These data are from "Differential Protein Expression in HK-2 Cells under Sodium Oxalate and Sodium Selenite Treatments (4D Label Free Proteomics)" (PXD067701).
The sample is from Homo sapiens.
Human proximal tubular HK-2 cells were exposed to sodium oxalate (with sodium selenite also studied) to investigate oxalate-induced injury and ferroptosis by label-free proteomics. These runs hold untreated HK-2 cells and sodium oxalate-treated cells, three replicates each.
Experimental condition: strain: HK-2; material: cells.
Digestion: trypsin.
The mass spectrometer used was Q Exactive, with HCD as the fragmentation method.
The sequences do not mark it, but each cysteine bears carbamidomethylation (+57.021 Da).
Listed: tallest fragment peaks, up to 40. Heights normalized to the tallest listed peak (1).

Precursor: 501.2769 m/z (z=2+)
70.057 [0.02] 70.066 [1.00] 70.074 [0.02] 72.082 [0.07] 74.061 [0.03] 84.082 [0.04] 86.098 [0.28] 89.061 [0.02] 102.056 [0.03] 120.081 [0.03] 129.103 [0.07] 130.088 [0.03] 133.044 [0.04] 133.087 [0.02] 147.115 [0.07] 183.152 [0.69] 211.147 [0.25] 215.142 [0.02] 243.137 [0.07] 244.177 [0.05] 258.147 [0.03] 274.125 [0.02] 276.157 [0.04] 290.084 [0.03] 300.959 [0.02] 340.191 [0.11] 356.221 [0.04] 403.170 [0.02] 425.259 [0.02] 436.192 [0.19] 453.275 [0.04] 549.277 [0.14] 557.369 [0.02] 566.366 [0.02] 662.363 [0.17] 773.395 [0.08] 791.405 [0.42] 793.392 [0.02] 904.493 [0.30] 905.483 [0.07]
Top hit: PLELLCEK (70%); else PLELICEK (25%)
Mass alone cannot separate the I and L versions.
Neutral mass: 1000.539 Da
Annotation (first sequence):
mz,ion
147.115,y1
276.157,y2
436.192,y3
549.277,y4
662.363,y5
791.405,y6
904.493,y7
211.147,b2
340.191,b3
453.275,b4
566.366,b5
129.103,y1-H2O
130.088,y1-NH3
258.147,y2-H2O
773.395,y6-H2O
183.152,a2
215.142,LE-CO internal
243.137,LE internal
274.125,LC internal
290.084,CE internal
356.221,LEL internal
403.170,LCE internal
70.066,immonium P
84.082,immonium K-NH3
86.098,immonium L/I
102.056,immonium E
133.044,immonium C(cam)